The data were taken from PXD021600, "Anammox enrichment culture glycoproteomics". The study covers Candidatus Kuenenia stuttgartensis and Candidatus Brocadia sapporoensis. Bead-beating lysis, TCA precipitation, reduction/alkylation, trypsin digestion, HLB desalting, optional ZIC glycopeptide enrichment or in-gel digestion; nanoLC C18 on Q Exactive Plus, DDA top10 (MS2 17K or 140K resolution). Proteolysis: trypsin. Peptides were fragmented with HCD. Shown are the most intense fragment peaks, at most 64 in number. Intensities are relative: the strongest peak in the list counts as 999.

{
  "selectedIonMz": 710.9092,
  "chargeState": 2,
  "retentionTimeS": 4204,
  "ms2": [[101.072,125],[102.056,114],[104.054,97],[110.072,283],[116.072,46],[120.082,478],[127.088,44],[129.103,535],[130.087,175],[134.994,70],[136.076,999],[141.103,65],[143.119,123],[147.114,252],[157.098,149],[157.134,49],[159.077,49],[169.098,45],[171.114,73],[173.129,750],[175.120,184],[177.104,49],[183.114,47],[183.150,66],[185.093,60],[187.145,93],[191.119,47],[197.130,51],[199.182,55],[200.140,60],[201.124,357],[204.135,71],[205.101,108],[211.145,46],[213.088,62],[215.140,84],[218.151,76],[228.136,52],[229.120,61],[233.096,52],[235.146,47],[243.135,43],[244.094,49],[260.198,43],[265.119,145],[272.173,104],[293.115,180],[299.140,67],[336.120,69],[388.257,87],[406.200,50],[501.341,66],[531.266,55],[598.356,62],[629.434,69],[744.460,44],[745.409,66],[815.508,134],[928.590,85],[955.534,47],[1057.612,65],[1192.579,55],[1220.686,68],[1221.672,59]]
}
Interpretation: TVYELADKLGLAK (very strong, 99%)
Monoisotopic mass: 1419.7973 Da
Intensity explained: 59%
Observed mass: 1419.804 Da
Peak annotations: 147.114 is y1 | 218.151 is y2 | 388.257 is y4 | 501.341 is y5 | 629.434 is y6 | 744.460 is y7 | 815.508 is y8 | 928.590 is y9 | 1057.612 is y10 | 1220.686 is y11 | 201.124 is b2 | 129.103 is y1-H2O | 130.087 is y1-NH3 | 200.140 is y2-H2O | 183.114 is b2-H2O | 173.129 is a2 | 143.119 is int. LG-CO | 171.114 is int. LG | 215.140 is int. EL-CO | 243.135 is int. EL | 265.119 is int. YE-CO | 293.115 is int. YE | 406.200 is int. YEL | 102.056 is imm. E | 136.076 is imm. Y